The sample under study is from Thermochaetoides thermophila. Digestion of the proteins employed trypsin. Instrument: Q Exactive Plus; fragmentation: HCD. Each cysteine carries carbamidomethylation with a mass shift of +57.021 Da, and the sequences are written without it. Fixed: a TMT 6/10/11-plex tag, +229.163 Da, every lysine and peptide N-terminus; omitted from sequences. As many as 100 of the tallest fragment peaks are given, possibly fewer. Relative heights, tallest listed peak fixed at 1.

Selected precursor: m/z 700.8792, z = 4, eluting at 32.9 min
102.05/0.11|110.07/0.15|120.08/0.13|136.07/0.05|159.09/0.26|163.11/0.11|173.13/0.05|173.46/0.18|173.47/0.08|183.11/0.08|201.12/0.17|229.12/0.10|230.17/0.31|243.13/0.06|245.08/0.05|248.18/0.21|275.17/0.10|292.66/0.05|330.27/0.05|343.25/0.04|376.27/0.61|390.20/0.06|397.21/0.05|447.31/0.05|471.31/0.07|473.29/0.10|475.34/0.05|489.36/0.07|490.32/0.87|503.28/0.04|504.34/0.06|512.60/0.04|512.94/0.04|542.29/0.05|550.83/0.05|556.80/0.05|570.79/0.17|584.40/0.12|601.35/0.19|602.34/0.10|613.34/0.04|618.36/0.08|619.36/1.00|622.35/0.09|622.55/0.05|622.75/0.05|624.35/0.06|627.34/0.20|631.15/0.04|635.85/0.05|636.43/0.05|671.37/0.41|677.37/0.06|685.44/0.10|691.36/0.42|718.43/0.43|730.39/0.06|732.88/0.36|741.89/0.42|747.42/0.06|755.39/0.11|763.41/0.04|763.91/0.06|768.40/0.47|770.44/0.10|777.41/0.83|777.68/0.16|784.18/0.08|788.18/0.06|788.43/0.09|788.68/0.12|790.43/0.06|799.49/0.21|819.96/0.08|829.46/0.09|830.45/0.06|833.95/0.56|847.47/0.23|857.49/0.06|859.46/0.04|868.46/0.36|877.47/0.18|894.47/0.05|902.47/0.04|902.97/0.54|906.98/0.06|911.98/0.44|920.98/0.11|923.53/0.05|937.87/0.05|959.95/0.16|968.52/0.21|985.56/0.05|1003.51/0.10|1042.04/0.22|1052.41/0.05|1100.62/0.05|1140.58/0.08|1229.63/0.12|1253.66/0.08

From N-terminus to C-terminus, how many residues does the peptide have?
20 amino acid residues.

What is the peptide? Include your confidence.
LVNWCTHLQTALSSLEVENK
Estimated probability: 0.99

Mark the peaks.
376.27 -> y1, 490.32 -> y2, 619.36 -> y3, 718.43 -> y4, 847.47 -> y5, 624.35 -> y9^2+, 1229.63 -> y19^2+, 343.25 -> b1, 902.47 -> b5, 1003.51 -> b6, 1140.58 -> b7, 570.79 -> b7^2+, 1253.66 -> b8, 627.34 -> b8^2+, 691.36 -> b9^2+, 741.89 -> b10^2+, 777.41 -> b11^2+, 833.95 -> b12^2+, 877.47 -> b13^2+, 920.98 -> b14^2+, 1042.04 -> b16^2+, 473.29 -> y2-NH3, 601.35 -> y3-H2O, 602.34 -> y3-NH3, 829.46 -> y5-H2O, 732.88 -> b10-H2O^2+, 768.40 -> b11-H2O^2+, 868.46 -> b13-H2O^2+, 911.98 -> b14-H2O^2+, 968.52 -> b15-H2O^2+, 173.13 -> LS-CO internal, 183.11 -> LS-H2O internal, 201.12 -> LS internal, 229.12 -> EV internal, 243.13 -> LE internal, 102.05 -> immonium E, 110.07 -> immonium H, 159.09 -> immonium W, 230.17 -> whole tag

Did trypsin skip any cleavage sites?
No, none.